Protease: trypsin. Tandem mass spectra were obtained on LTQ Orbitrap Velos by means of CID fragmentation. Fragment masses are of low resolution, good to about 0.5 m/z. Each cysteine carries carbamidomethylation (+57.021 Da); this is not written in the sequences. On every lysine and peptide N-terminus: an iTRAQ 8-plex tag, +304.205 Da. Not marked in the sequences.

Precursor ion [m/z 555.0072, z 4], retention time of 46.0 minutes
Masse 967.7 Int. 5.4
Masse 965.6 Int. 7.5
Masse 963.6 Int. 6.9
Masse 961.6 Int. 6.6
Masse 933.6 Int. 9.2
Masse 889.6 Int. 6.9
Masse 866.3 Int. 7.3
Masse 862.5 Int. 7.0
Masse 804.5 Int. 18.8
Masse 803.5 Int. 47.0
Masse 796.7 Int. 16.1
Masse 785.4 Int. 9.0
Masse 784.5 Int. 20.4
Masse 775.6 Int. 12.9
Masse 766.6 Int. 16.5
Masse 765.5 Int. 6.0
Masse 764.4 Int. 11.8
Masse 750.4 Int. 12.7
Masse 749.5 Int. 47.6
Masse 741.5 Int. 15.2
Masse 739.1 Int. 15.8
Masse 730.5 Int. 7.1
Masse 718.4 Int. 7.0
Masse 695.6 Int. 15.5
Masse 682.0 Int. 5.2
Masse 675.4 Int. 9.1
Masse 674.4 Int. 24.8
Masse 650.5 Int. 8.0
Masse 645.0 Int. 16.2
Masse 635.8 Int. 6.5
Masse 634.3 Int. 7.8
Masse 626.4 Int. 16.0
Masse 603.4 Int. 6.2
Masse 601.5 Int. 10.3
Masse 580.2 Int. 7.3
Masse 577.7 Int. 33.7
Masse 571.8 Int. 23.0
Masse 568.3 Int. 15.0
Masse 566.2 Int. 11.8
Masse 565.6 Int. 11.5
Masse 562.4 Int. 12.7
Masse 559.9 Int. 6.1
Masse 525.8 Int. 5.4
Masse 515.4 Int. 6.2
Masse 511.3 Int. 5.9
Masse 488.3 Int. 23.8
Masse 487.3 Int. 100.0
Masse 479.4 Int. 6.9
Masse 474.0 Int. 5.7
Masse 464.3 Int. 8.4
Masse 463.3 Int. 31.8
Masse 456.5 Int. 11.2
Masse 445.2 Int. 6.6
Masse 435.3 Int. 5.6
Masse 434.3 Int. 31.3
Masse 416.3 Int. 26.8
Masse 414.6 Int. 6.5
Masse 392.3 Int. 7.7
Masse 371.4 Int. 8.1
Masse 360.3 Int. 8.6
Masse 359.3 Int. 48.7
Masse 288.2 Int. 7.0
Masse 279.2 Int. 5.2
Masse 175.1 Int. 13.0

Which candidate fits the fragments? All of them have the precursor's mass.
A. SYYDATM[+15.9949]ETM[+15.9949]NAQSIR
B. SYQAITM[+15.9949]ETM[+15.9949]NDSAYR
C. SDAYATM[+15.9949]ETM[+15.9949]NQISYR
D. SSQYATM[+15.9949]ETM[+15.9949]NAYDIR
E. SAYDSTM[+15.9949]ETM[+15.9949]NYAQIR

SAYDSTM[+15.9949]ETM[+15.9949]NYAQIR (E).

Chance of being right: 99%
Fragment annotation: 175.1 -> y1, 288.2 -> y2, 371.4 -> b4++, 392.3 -> b1, 416.3 -> y3, 445.2 -> b2-H2O, 456.5 -> y7++, 463.3 -> b2, 464.3 -> b2 13C, 487.3 -> y4, 488.3 -> y4 13C, 562.4 -> y9-H2O++, 603.4 -> b8++, 626.4 -> b3, 635.8 -> y10-H2O++, 645.0 -> y10++ or b9-H2O++, 650.5 -> y5, 695.6 -> y11++, 718.4 -> b10-H2O++, 739.1 -> y12++, 741.5 -> b4, 764.4 -> y6, 765.5 -> y6 13C, 775.6 -> b11-H2O++, 784.5 -> b11++, 796.7 -> y13++, 965.6 -> b14++